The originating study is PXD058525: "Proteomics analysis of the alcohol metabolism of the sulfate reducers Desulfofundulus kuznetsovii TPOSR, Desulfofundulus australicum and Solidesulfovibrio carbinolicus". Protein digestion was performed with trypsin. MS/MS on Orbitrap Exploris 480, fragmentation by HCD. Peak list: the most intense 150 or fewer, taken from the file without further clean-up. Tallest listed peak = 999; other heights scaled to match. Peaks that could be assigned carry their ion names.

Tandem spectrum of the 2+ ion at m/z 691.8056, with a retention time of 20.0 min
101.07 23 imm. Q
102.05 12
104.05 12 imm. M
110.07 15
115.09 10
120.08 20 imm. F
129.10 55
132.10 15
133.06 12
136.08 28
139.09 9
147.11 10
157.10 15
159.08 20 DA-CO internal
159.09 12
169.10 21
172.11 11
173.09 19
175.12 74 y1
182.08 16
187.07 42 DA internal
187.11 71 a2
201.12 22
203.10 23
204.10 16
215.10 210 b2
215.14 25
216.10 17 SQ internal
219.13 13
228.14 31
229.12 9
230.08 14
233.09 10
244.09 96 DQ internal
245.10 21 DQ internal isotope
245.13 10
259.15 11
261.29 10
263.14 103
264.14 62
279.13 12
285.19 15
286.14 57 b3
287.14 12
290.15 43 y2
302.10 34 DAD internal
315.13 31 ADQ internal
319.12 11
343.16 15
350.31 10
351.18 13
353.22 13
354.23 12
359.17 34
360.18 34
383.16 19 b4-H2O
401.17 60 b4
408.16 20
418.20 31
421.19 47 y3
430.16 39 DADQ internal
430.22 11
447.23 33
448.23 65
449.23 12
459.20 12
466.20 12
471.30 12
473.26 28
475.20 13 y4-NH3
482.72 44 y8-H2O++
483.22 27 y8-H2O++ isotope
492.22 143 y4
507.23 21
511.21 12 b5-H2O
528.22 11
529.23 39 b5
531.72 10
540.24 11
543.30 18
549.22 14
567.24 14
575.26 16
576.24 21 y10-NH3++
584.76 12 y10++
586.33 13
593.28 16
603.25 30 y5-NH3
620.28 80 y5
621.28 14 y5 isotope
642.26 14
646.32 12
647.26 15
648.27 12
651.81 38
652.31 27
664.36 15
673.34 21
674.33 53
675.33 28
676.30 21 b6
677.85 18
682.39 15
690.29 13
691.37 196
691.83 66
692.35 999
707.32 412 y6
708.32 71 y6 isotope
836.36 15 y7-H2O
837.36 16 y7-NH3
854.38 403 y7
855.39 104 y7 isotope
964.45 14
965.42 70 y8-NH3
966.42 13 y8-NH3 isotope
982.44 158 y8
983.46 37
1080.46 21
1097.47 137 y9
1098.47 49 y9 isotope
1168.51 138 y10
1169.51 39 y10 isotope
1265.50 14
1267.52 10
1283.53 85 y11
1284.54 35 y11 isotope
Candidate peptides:
- VDADQFSQAMDR [99%]
PTMs: none | Formula: C56H87N17O22S | Monoisotopic mass: 1381.5932 Da | Precursor error: +2.5 ppm | Share of listed intensity explained: 53% | Bonds covered: 11 of 11 | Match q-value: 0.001 | Source protein: Trigger factor (tig, A0A1M6IYP4) | Residues: 19-30 | Precursor neutral mass: 1381.597 Da | Cleavage: one end was not made by the enzyme | Stretches of unproven order: none